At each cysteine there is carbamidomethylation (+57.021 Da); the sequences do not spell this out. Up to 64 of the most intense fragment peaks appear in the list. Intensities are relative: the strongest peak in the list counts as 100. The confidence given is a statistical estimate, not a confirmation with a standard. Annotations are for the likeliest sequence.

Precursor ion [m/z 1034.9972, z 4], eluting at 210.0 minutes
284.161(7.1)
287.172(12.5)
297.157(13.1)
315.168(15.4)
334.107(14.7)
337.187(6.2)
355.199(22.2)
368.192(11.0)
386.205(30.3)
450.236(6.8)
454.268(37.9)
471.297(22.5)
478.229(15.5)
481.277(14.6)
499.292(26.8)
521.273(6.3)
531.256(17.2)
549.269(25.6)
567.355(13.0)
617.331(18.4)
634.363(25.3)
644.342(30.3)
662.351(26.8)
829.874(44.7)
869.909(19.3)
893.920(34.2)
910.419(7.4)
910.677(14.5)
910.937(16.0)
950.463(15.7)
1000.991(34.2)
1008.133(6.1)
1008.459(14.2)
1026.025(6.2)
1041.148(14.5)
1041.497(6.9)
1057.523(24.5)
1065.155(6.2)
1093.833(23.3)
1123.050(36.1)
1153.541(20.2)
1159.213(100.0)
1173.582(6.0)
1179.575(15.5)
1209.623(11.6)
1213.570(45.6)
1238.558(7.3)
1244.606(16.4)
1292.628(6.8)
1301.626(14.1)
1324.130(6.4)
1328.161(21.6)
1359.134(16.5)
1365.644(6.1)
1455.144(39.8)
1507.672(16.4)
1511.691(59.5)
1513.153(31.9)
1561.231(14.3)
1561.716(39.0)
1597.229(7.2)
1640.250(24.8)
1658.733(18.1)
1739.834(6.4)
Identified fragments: no assignments
Putative peptide: unassigned

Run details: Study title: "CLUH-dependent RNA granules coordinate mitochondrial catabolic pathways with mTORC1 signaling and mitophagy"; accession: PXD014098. The sample material stems from Mus musculus. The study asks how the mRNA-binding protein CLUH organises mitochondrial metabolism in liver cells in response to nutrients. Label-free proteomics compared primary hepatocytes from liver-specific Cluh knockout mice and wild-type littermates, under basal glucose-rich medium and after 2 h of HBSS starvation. Sample conditions: material: primary hepatocytes; genotype: liver-specific Cluh knockout. The digestion used trypsin. Spectra from Q Exactive, fragmentation method HCD.